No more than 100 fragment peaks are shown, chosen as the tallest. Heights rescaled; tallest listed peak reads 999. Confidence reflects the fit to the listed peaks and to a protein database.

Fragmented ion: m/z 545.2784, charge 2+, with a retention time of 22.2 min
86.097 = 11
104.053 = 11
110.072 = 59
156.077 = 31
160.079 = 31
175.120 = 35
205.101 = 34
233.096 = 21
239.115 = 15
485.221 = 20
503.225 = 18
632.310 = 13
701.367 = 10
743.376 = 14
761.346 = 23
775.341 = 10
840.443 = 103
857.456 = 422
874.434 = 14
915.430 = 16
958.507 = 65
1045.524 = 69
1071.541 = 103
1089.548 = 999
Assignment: MTPSGVGRER [90%]
Modified residues: none | Elemental formula: C43H76N16O15S | Precursor error: +2.4 ppm | Explained intensity: 80% | Bonds covered: 3 of 9 | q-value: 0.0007 | Taxon: Homo sapiens | Stretches of unproven order: P3-E9
Identified fragments: 175.120 (y1 +R), 857.456 (y8), 958.507 (y9 +T), 233.096 (b2 +MT), 915.430 (b9), 743.376 (y7-NH3), 840.443 (y8-NH3), 205.101 (a2), 1089.548 (prec), 104.053 (imm(M))

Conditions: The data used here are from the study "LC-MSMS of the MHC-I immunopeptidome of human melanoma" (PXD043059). Source species: Homo sapiens. Sample details: extract: MHC class I immunoprecipitated peptides. Peptides analyzed as is, no protease digest. Acquisition was done on orbitrap.